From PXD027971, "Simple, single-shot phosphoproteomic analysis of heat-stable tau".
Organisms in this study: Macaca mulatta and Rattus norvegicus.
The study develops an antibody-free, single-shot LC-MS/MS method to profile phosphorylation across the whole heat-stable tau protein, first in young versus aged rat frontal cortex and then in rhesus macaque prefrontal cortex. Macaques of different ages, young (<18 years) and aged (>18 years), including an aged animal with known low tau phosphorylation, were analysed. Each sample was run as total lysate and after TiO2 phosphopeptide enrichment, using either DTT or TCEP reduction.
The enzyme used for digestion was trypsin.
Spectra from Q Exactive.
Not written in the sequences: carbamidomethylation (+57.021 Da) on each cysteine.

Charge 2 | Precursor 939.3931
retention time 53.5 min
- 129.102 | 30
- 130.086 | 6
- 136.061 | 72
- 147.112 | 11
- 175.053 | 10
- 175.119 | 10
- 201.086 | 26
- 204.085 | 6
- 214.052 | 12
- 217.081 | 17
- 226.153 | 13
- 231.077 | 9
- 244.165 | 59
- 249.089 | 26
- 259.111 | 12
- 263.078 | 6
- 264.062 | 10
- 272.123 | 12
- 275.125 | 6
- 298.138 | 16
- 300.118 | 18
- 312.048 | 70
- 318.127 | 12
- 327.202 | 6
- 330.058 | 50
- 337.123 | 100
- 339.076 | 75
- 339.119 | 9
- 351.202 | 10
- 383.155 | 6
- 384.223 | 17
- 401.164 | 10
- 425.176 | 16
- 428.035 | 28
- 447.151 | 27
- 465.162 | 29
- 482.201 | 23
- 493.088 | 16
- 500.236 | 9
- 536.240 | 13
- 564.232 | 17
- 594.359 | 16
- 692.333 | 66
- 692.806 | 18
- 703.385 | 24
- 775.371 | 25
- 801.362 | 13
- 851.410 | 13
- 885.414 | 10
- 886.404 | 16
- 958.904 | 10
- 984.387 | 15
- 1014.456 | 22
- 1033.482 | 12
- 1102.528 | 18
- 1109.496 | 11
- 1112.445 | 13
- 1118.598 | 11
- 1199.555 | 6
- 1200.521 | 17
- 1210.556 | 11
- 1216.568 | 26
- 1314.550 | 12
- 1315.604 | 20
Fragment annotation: 129.102 y1-H2O | 130.086 y1-NH3 | 147.112 y1 | 217.081 b2 | 226.153 y2-H2O | 244.165 y2 | 300.118 b3-H2O | 318.127 b3 | 327.202 y3-H3PO4 | 384.223 y4-H3PO4 | 401.164 b4-CH4SO | 425.176 y3 | 447.151 b4-H2O | 465.162 b4 | 482.201 y4 | 500.236 b5-CH4SO | 536.240 a5 | 564.232 b5 | 594.359 y6-H3PO4 | 692.333 y6 | 775.371 y7-H3PO4 | 984.387 y8-NH3 | 1102.528 y10-H3PO4 | 1112.445 y9-NH3 | 1200.521 y10 | 1216.568 y11-H3PO4 | 1314.550 y11
Putative IDs:
#1 SETM(ox)VNAQQT(ph)PLGT(ph)PK | almost certain
Modifications: oxidation on M4, phosphorylation on T10 and phosphorylation on T14
Elemental formula: C71H122N20O33P2S
Theoretical neutral mass: 1876.7679 Da
Intensity explained: 40%
Bonds covered: 10 of 15
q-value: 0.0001
Observed mass: 1876.772 Da